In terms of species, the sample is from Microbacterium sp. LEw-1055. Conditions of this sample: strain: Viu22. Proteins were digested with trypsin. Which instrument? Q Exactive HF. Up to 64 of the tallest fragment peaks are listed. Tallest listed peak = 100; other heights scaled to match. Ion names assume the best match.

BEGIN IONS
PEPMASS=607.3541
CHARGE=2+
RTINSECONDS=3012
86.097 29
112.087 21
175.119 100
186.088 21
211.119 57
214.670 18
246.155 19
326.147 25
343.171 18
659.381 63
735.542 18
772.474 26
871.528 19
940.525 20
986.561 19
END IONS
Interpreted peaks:
86.097 immonium L/I
112.087 immonium R-NH3
175.119 y(1)
186.088 int. GQ
211.119 b(2)-NH3
326.147 b(3)-NH3
343.171 b(3)
659.381 y(6)
772.474 y(7)
871.528 y(8)
940.525 b(9)
986.561 y(9)
Best match: ARDVLSLGQVR (confidence 99%)
Modified residues: none
Formula: C51H92N18O16
Calculated mass: 1212.6939 Da
Precursor mass error: -0.2 ppm
Backbone bonds with an ion: 6 of 10
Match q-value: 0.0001